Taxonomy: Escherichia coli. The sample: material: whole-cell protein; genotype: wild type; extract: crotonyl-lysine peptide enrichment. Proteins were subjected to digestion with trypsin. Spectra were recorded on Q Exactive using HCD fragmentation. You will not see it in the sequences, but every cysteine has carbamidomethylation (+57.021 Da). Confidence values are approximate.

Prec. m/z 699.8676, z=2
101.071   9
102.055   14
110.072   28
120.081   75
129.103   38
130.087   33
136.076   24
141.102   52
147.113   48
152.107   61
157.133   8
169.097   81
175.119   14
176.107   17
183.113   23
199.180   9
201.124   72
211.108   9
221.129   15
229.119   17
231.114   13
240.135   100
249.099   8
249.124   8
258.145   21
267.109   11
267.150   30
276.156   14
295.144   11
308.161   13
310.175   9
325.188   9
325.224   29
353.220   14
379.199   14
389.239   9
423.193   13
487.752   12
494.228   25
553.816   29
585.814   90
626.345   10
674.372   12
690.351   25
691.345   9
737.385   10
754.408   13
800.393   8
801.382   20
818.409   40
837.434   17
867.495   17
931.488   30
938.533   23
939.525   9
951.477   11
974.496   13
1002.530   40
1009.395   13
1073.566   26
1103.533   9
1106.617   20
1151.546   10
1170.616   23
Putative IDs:
- EVPAAIQK(+68.03)AM(+15.99)EK | very strong, 99%
Chemical formula: C61H103N15O20S
Theoretical neutral mass: 1397.7225 Da
Mass error: -1.3 ppm
Cleavages seen: 10 of 11
Neutral mass: 1397.721 Da
Residues whose order the peaks leave open: E1-V2
Identified fragments: 101.071 = Q immonium; 102.055 = a1; 129.103 = y1-H2O; 130.087 = y1-NH3; 147.113 = y1; 201.124 = a2; 211.108 = b2-H2O; 229.119 = b2; 240.135 = internal PAA; 258.145 = y2-H2O; 276.156 = y2; 308.161 = b3-H2O; 353.220 = internal PAAI; 379.199 = b4-H2O; 423.193 = y3; 494.228 = y4; 553.816 = y10-CH4SO++; 585.814 = y10++; 626.345 = y11-H2O++; 690.351 = y5; 754.408 = y6-CH4SO; 800.393 = y6-H2O; 801.382 = y6-NH3; 818.409 = y6; 867.495 = y7-CH4SO; 931.488 = y7; 938.533 = y8-CH4SO; 1002.530 = y8; 1073.566 = y9; 1106.617 = y10-CH4SO; 1170.616 = y10